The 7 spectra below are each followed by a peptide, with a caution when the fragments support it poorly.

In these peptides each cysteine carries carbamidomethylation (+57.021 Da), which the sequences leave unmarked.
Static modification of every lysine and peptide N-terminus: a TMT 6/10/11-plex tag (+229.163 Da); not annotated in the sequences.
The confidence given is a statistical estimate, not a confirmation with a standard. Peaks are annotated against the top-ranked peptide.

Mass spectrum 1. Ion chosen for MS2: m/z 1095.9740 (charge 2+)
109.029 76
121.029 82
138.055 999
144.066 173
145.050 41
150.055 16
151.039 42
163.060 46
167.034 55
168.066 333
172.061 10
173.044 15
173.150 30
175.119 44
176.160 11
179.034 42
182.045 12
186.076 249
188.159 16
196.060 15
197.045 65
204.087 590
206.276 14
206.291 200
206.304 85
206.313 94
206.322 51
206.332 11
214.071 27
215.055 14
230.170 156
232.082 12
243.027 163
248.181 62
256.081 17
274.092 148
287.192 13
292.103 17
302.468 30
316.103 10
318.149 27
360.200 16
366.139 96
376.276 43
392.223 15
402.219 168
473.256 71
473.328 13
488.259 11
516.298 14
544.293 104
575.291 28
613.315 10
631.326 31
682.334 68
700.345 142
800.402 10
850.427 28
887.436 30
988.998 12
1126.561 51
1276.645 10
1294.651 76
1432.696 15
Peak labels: -
Peptide candidates: unknown
Precursor neutral mass: 2189.933 Da

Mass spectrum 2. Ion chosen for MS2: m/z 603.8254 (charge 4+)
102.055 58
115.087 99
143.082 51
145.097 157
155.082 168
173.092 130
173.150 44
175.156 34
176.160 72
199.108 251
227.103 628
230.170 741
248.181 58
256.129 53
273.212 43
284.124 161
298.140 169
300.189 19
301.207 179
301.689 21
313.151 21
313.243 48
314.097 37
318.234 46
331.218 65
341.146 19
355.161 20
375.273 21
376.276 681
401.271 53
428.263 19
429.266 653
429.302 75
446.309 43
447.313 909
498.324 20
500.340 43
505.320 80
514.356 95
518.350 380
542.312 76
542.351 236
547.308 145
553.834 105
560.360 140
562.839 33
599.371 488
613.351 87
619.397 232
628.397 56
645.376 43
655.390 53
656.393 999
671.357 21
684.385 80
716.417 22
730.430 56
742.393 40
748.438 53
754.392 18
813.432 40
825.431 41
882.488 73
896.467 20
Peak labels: -
Peptide candidates: no peptide assigned
Precursor neutral mass: 2411.272 Da

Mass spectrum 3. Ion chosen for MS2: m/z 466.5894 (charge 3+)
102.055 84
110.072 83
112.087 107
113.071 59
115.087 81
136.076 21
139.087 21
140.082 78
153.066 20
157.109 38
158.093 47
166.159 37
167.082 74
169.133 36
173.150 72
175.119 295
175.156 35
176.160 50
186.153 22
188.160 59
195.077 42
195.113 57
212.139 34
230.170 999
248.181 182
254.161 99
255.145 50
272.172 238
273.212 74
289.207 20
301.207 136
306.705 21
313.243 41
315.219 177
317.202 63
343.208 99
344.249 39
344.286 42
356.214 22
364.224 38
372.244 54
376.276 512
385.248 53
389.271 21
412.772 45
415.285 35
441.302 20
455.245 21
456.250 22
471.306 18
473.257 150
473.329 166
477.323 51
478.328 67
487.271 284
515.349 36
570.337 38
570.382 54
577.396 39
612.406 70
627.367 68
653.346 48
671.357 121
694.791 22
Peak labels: -
Peptide candidates: not identified
Precursor neutral mass: 1396.746 Da

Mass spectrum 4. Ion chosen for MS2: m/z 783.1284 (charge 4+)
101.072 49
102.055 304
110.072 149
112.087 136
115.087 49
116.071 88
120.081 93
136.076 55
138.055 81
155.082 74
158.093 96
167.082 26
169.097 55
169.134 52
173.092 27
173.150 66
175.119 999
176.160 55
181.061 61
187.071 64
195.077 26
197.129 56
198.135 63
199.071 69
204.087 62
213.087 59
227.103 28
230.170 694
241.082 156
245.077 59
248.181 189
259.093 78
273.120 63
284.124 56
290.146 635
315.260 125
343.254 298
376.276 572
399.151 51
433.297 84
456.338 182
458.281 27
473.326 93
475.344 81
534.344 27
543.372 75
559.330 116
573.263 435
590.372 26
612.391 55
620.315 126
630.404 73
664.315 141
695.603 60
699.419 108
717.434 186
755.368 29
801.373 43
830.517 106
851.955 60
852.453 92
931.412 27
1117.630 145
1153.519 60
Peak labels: -
Peptide candidates: not identified
Precursor neutral mass: 3128.484 Da

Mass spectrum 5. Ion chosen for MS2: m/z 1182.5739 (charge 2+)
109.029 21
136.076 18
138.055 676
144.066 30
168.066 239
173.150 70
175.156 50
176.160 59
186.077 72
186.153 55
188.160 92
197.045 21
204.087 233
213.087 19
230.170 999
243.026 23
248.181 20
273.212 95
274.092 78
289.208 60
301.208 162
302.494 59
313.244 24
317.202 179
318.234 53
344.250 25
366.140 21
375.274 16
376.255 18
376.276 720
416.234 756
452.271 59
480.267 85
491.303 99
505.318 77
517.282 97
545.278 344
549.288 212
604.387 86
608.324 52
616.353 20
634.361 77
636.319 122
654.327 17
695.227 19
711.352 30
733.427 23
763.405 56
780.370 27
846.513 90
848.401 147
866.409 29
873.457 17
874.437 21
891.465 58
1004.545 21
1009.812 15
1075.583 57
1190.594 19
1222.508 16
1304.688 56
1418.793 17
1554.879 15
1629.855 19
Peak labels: -
Peptide candidates: no confident match
Precursor neutral mass: 2363.133 Da

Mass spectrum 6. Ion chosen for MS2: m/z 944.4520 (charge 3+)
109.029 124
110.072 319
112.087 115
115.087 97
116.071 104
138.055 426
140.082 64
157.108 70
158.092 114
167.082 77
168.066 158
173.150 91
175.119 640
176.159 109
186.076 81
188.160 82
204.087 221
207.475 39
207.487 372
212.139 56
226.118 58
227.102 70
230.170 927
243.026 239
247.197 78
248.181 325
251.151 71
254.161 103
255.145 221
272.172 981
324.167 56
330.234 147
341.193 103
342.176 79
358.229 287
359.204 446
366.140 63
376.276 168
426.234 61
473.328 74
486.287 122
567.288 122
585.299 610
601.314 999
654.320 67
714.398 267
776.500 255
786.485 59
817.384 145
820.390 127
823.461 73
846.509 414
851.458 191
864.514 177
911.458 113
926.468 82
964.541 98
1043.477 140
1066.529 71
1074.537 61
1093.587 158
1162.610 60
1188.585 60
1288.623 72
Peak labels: -
Peptide candidates: no confident match
Precursor neutral mass: 2830.334 Da

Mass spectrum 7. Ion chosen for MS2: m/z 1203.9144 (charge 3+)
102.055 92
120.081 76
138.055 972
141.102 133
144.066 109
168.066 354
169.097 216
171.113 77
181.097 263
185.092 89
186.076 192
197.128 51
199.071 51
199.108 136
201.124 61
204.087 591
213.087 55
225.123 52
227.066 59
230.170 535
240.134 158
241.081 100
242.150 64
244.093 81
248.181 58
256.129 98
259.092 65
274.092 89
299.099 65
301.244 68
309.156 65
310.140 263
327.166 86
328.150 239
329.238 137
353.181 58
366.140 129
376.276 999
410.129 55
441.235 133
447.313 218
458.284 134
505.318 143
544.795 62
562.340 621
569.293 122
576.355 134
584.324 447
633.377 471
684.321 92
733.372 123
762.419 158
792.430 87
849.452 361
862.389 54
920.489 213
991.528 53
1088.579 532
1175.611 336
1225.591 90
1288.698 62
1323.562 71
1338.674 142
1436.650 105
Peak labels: -
Peptide candidates: none found
Precursor neutral mass: 3608.721 Da

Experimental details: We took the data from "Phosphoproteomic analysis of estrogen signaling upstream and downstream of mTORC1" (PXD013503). The sample comes from Homo sapiens. The spectra were recorded on Q Exactive.